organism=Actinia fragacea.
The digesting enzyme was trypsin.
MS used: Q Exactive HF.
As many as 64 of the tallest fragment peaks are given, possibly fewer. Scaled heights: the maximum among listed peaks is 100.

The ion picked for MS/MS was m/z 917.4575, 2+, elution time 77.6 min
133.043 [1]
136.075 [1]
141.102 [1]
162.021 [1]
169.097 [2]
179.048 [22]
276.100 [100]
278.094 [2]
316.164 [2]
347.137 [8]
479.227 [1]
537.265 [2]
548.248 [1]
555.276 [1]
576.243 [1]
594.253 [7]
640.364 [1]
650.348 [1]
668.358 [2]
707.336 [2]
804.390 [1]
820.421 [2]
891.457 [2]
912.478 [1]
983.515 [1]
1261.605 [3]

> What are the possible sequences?
ITEGGPLPFAYDILAPC[+57.0215]
Reliability: firm

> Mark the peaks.
y2: 276.10
y1: 179.05
y3: 347.14
int PFAYD: 594.25
b12: 1261.61
int PFA: 316.16
int PFAYDI: 707.34
b7: 668.36
b6-18: 537.27
int AP: 169.10
int PFAY: 479.23
b7-18: 650.35
b6: 555.28
b10: 983.52
a7: 640.36
int AP-28: 141.10
b9: 912.48
Y immonium: 136.08
C(cam) immonium: 133.04